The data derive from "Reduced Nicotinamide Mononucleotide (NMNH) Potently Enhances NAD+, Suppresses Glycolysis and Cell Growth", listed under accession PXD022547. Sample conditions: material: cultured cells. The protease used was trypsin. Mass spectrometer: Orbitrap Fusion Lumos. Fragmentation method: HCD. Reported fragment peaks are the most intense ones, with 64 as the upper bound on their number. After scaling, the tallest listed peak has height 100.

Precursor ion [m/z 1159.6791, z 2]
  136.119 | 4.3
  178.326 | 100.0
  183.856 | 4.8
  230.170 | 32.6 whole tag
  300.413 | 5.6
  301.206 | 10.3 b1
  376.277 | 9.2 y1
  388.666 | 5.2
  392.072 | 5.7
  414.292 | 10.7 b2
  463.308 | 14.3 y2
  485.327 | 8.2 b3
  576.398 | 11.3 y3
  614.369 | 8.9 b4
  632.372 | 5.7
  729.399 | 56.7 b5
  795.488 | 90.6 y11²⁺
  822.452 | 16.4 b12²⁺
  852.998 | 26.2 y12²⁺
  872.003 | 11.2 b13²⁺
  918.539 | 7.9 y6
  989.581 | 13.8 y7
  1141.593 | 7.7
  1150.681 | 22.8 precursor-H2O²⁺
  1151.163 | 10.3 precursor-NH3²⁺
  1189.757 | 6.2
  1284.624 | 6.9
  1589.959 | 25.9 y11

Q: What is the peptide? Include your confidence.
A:
  (tmt)-ALAEN(deam)SGVK(tmt)ANEVISK(tmt) (confident)

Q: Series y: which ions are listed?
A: y1, y2, y3, y6, y7, y11 and y12.

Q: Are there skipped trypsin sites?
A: 1, on the C-terminal side of K9.

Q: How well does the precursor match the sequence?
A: The m/z calculates to 1159.6804, so the error is -1.1 ppm.